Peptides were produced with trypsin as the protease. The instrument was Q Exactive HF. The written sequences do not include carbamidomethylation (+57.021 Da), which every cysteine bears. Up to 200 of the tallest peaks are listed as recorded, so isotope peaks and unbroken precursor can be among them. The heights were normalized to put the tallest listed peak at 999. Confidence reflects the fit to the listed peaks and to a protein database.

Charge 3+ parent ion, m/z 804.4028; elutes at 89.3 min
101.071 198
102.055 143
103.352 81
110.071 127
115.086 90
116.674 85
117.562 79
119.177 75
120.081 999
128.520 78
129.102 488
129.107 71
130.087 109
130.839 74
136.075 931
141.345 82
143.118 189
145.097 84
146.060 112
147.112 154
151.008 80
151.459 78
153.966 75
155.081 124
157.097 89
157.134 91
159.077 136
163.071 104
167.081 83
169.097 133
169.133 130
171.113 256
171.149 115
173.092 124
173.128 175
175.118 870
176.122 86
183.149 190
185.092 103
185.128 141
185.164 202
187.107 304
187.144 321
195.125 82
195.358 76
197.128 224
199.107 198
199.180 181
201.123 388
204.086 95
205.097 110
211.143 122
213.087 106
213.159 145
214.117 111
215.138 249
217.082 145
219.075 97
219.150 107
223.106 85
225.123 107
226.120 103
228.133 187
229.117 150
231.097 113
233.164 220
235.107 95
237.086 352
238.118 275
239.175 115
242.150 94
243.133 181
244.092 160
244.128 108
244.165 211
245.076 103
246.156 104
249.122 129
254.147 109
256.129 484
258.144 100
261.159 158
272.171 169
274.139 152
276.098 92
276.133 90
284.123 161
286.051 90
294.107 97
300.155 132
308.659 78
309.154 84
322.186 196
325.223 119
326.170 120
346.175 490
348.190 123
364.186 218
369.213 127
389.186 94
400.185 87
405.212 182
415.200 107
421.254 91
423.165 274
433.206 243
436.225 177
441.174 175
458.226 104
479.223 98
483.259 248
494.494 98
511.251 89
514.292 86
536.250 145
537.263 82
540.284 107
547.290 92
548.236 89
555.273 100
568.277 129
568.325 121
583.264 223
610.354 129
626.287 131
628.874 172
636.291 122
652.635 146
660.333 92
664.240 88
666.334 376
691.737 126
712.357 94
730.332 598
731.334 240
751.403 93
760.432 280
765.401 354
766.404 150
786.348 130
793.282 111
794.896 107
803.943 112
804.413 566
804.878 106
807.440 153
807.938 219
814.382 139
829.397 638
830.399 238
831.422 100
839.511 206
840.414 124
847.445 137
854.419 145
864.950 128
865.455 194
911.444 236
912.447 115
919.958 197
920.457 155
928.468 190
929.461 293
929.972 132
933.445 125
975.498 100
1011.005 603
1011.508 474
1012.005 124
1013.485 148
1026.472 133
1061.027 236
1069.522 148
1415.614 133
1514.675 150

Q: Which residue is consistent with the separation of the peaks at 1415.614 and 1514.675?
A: It works out to 99.061, which fits valine (V) (residue mass 99.068).

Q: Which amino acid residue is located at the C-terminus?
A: That is arginine (R).

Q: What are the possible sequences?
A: ATTIGEPVKVEDGDAVVFM[Oxidation]NFR (confidence 99%)

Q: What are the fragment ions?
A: {"175.118": "y1", "322.186": "y2", "436.225": "y3", "583.264": "y4", "730.332": "y5", "829.397": "y6", "415.200": "y6++", "928.468": "y7", "1415.614": "y12", "1514.675": "y13", "919.958": "y16++", "1069.522": "y19++", "173.092": "b2", "274.139": "b3", "666.334": "y5-CH4SO", "765.401": "y6-CH4SO", "911.444": "y7-NH3", "1061.027": "y19-NH3++", "155.081": "b2-H2O", "256.129": "b3-H2O", "369.213": "b4-H2O", "555.273": "b6-H2O", "751.403": "b8-H2O", "145.097": "a2", "244.092": "internal-GDA", "284.123": "internal-GEP", "300.155": "internal-IGE", "325.223": "internal-PVK", "326.170": "internal-EPV", "102.055": "E immonium", "120.081": "F immonium", "176.122": "y1 13C", "731.334": "y5 13C", "766.404": "y6-CH4SO 13C", "830.399": "y6 13C", "912.447": "y7-NH3 13C", "920.457": "y16++ 13C"}